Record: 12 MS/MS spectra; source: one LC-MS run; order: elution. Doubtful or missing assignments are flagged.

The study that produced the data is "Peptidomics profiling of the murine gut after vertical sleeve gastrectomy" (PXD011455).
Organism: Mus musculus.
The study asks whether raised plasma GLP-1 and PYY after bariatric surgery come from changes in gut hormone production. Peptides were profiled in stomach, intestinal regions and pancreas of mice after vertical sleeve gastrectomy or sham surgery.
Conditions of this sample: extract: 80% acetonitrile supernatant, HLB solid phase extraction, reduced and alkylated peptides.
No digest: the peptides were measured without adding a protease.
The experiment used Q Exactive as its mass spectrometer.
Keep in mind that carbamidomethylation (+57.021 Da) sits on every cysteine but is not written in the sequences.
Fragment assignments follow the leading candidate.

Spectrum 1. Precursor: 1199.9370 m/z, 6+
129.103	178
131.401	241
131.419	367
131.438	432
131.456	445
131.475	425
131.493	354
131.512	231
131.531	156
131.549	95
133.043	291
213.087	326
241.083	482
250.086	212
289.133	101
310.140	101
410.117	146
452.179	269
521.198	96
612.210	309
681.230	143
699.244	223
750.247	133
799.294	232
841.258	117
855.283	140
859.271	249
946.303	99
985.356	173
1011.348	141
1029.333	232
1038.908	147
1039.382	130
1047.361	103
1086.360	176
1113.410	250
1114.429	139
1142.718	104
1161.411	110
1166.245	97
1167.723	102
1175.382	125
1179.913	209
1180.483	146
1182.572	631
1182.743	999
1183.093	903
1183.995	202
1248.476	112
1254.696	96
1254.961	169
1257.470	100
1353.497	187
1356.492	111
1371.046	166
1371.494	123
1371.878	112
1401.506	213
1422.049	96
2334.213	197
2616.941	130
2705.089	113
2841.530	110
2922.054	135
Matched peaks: nothing assigned
Assignment: unknown

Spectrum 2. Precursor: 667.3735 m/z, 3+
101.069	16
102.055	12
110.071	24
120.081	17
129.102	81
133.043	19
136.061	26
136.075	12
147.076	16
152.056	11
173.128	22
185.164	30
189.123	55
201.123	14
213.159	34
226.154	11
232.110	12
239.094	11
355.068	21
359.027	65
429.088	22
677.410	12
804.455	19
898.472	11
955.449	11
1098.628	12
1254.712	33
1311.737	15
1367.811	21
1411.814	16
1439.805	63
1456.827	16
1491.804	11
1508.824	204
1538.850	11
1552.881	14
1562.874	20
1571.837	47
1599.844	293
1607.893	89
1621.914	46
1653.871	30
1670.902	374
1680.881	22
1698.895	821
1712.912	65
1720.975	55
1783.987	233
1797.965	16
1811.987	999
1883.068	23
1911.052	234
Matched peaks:
imm(E) 102.055
imm(C(cam)) 133.043
VL-CO internal 185.164
y2 189.123
VL internal 213.159
b9 1098.628
b11 1254.712
b12 1311.737
a14 1411.814
b14 1439.805
a15 1571.837
b15 1599.844
a16 1670.902
b16-H2O 1680.881
b16 1698.895
a17 1783.987
b17 1811.987
a18 1883.068
b18 1911.052
Assignment: SRRAEEKIKGVGGACVLVA, probability 90%
Cleavages seen: 8 of 18 | Source protein: Large ribosomal subunit protein uL15 (Rpl27a, P14115) | Taxon: Mus musculus

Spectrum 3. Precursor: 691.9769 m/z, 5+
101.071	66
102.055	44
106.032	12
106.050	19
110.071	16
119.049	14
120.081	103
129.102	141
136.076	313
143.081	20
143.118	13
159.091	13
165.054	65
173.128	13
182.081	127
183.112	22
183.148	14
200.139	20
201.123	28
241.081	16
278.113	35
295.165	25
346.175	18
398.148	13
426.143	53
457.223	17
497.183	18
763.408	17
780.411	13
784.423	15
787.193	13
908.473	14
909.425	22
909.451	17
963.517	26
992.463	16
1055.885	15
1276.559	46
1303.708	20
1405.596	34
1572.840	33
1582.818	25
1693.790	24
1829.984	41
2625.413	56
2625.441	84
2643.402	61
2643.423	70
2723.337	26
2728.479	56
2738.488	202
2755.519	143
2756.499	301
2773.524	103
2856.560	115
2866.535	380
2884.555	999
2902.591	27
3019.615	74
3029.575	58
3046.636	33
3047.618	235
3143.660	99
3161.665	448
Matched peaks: nothing assigned
Assignment: none found

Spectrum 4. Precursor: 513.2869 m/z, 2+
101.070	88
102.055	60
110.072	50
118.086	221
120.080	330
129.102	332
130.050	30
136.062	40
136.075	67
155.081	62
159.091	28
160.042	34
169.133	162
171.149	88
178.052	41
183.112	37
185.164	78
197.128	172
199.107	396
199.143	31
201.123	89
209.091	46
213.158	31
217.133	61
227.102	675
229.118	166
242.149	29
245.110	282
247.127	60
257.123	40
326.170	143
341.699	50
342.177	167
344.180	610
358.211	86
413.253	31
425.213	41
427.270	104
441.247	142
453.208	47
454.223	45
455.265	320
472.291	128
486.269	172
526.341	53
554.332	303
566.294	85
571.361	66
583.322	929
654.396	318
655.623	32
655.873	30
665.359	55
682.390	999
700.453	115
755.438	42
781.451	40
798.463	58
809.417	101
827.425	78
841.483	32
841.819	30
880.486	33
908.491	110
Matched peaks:
imm(Q) 101.070
imm(E) 102.055
y1 118.086
imm(F) 120.080
a2 169.133
b2 197.128
y2-H2O 229.118
y2 247.127
y3-H2O 326.170
PPF internal 342.177
y3 344.180
PFL internal 358.211
a4 413.253
b4 441.247
PPFL internal 455.265
PFLQ internal 486.269
a5 526.341
b5 554.332
PPFLQ internal 583.322
a6 654.396
b6-NH3 665.359
b6 682.390
a8 880.486
b8 908.491
Assignment: VPPFLQPEV, probability 95%
Cleavages seen: 6 of 8 | Source protein: Beta-casein (CSN2, P02666) | Taxon: Bos taurus

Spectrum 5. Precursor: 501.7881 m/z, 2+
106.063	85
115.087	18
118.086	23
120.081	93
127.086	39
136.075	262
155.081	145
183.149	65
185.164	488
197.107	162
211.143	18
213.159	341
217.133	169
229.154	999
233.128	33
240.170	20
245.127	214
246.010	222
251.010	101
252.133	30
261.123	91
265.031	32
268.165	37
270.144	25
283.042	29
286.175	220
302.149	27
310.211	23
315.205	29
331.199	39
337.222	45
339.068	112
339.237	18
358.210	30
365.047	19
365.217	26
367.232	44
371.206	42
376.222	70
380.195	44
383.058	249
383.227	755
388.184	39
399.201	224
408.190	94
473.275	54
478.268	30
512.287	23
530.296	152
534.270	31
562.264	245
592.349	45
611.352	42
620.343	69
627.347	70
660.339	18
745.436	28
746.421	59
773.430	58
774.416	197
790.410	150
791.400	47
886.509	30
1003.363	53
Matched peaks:
imm(F) 120.081
PG-CO internal 127.086
imm(Y) 136.075
PG internal 155.081
a2 185.164
y2-H2O 211.143
b2 213.159
PF-CO internal 217.133
y2 229.154
YP-CO internal 233.128
PF internal 245.127
PGP internal 252.133
YP internal 261.123
y3-H2O 268.165
y3 286.175
FPG internal 302.149
b3-H2O 358.210
y4-H2O 365.217
b3 376.222
y4 383.227
PFPG internal 399.201
YPF internal 408.190
b4 473.275
y5 530.296
a5 592.349
b5 620.343
y6 627.347
a7 746.421
b7 774.416
y7 790.410
Assignment: LVYPFPGPI, probability 98%
Cleavages seen: 6 of 8 | Source protein: Beta-casein (CSN2, P02666) | Taxon: Bos taurus

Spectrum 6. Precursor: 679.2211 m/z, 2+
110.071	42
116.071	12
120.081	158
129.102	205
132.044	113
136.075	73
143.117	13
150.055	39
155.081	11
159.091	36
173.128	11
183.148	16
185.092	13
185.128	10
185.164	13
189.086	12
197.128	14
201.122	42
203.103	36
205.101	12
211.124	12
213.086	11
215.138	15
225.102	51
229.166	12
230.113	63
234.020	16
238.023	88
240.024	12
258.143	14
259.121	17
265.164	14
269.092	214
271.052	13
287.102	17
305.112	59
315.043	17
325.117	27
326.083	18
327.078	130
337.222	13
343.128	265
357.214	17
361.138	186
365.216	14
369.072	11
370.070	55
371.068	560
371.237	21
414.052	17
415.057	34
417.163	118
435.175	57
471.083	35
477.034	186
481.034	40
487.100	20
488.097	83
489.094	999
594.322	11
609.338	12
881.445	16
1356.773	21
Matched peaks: nothing assigned
Assignment: not identified

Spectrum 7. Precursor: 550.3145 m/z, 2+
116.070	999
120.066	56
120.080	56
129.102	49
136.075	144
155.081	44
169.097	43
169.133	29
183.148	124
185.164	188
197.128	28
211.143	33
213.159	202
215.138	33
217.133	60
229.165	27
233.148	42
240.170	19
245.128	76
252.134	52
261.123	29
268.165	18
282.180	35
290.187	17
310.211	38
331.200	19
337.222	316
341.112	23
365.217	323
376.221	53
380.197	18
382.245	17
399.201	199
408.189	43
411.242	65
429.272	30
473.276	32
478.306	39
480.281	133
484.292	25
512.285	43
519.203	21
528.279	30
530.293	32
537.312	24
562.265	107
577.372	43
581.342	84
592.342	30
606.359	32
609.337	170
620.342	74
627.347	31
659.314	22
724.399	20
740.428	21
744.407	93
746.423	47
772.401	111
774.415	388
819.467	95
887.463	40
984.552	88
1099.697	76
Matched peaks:
y1 116.070
imm(F) 120.080
imm(Y) 136.075
PG internal 155.081
a2 185.164
y2-H2O 211.143
b2 213.159
PF-CO internal 217.133
PF internal 245.128
PGP internal 252.134
YP internal 261.123
GPI internal 268.165
y4-H2O 365.217
b3 376.221
PFPG internal 399.201
YPF internal 408.189
b4 473.276
y5 480.281
PFPGPI internal 609.337
b5 620.342
y6 627.347
y7 724.399
a7 746.423
b7 774.415
y8 887.463
b9 984.552
Assignment: LVYPFPGPIP, probability 95%
Cleavages seen: 6 of 9 | Source protein: Beta-casein (CSN2, P02666) | Taxon: Bos taurus

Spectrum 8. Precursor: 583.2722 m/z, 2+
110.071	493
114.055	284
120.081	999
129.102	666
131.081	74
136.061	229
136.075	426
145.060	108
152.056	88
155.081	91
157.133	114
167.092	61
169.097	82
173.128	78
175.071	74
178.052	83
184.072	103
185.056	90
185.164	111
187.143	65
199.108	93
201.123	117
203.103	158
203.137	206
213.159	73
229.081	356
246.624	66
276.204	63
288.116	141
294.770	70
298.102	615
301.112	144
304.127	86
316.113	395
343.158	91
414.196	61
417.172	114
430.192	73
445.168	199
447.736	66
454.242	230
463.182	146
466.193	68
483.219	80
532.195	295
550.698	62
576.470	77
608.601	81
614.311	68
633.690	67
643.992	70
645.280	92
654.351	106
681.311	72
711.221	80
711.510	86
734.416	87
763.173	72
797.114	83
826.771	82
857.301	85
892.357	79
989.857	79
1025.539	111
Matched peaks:
b1 114.055
imm(F) 120.081
y2 203.137
b2 229.081
a3 288.116
b3-H2O 298.102
NDA internal 301.112
b3 316.113
LND internal 343.158
LNDA internal 414.196
SLND internal 430.192
b4-H2O 445.168
b4 463.182
b5-H2O 532.195
b6-H2O 645.280
b8 892.357
Assignment: [Acetyl]-ADSFSLNDALA, probability 95%
Cleavages seen: 6 of 10 | Source protein: Galectin-3 (Lgals3, P16110) | Taxon: Mus musculus

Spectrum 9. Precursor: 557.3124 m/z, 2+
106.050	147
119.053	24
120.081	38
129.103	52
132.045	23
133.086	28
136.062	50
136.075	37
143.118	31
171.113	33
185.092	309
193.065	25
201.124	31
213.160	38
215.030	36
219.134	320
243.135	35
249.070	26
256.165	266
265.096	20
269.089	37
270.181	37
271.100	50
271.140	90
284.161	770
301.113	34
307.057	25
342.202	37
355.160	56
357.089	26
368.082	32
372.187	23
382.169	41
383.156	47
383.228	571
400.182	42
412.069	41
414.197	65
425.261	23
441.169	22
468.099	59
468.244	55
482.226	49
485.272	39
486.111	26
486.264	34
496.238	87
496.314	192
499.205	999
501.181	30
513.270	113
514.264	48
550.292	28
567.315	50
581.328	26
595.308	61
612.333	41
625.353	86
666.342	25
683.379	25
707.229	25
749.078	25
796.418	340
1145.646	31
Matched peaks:
y1 106.050
AV-CO internal 143.118
AV internal 171.113
b2 185.092
y2-H2O 201.124
VL internal 213.160
y2 219.134
LE internal 243.135
a3 256.165
AVV internal 270.181
NGV internal 271.140
b3 284.161
ENG internal 301.113
VLE internal 342.202
b4 383.228
ENGV internal 400.182
LENG internal 414.197
b5 496.314
b6 625.353
b8 796.418
Assignment: [Acetyl]-AAVVLENGVLS, probability 99%
Cleavages seen: 8 of 10 | Source protein: Phenylalanine-4-hydroxylase (Pah, P16331) | Taxon: Mus musculus

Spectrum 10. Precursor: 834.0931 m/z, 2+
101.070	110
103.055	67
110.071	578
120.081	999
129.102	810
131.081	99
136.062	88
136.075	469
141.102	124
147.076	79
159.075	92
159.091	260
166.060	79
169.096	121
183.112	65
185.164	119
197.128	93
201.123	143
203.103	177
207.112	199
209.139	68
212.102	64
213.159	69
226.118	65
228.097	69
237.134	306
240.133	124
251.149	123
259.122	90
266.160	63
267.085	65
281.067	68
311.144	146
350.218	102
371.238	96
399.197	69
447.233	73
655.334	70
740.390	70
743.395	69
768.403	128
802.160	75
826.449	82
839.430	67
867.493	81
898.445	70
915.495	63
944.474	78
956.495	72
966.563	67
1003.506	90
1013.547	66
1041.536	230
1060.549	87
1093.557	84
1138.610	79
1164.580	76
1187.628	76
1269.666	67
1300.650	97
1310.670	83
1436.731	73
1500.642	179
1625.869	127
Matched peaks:
b2-NH3 183.112
Assignment: KAKLKKVKKKRRR, probability 60%

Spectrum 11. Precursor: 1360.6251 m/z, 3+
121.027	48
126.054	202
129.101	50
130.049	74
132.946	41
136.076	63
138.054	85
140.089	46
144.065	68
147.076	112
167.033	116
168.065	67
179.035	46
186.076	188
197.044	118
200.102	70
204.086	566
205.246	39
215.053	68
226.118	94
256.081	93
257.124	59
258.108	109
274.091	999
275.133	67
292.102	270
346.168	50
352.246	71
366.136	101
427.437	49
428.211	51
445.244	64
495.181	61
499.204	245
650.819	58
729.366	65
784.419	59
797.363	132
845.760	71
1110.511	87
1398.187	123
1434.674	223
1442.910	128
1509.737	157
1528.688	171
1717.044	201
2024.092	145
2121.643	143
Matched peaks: nothing assigned
Assignment: unknown

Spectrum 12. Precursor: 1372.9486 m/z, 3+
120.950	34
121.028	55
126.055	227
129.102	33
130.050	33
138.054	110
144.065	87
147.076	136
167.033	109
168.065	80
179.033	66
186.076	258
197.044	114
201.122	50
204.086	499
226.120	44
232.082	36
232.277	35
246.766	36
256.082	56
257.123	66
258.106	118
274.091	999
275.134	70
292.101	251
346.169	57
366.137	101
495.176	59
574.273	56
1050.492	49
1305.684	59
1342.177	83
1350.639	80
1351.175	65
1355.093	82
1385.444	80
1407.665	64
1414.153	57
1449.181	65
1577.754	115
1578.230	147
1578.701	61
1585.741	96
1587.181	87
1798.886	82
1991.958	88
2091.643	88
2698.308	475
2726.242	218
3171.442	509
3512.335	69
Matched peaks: nothing assigned
Assignment: no peptide assigned